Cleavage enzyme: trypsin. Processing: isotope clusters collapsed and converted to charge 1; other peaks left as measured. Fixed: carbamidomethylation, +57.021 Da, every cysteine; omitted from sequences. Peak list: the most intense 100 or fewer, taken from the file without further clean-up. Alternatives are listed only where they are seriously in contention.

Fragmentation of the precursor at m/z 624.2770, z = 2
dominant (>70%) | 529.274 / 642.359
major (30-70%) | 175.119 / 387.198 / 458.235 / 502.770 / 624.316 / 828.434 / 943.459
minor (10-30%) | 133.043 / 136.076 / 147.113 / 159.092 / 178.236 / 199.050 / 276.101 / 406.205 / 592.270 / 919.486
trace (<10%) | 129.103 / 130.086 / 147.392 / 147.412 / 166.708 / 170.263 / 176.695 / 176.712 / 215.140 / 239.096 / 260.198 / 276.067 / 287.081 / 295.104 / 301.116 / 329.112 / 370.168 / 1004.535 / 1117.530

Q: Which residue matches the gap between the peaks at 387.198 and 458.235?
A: Subtraction gives 71.037, which matches the residue mass of alanine (A) (71.037).

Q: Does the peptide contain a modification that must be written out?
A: Negative.

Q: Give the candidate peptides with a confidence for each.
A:
1) GSCDWLAAPDR (99%)

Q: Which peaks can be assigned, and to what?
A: 529.274: y5, 642.359: y6, 458.235: y4, 943.459: y8, 828.434: y7, 387.198: y3, 175.119: y1, 133.043: imm C(cam), 159.092: imm W, 406.205: y7-NH3^2+, 287.081: b3-H2O, 370.168: y3-NH3

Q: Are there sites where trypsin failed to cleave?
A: Zero missed sites.

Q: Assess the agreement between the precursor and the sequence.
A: A theoretical m/z of 624.2773 puts the error at -0.5 ppm.

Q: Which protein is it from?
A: Uncharacterized protein LOC113509031 (LOC113509031, A0A7E5X654, Trichoplusia ni), residues 210 to 220.

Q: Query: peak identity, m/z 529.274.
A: m/z 529.274 is due to y5, that is, the last 5 residues (AAPDR), charge 1+.